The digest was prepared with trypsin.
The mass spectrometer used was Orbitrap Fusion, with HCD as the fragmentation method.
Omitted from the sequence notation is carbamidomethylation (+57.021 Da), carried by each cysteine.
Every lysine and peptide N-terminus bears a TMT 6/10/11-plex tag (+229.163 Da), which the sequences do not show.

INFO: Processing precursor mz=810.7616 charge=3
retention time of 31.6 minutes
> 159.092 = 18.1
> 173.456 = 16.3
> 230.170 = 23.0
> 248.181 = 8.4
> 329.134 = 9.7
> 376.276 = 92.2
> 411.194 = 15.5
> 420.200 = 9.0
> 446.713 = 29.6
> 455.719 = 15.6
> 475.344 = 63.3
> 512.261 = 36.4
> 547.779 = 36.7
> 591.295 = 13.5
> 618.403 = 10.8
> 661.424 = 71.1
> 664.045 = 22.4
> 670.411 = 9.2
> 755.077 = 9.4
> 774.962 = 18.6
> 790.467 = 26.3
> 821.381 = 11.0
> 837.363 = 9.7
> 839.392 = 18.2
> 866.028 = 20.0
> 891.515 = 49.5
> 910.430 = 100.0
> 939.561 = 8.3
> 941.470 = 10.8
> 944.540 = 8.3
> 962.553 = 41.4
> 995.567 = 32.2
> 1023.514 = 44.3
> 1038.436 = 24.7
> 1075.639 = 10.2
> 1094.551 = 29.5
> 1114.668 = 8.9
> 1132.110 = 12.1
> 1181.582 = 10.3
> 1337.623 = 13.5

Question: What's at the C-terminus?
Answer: K, lysine.

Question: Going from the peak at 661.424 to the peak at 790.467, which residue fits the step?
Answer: Between the peaks lies a gap of 129.043, matching glutamate (E), for which the residue mass is 129.043.

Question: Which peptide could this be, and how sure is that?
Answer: TFGCGSAIASSSLATEWVK
Posterior probability: 99%
Also possible: nothing close

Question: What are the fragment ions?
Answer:
b7	910.430
y1	376.276
y3	661.424
y2	475.344
y5	891.515
b8	1023.514
y6	962.553
b9	1094.551
y4	790.467
intact tag	230.170
b6	839.392
Imm-W	159.092
b6-H2O	821.381
b10	1181.582
y7	1075.639
y6-H2O	944.540

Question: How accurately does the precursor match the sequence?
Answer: The error is -1.5 ppm, given a calculated m/z of 810.7628.

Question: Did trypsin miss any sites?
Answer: None.

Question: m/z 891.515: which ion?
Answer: Identity of m/z 891.515: y5 - the last 5 residues (TEWVK), charge 1+.

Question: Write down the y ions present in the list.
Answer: y1, y2, y3, y4, y5, y6 and y7.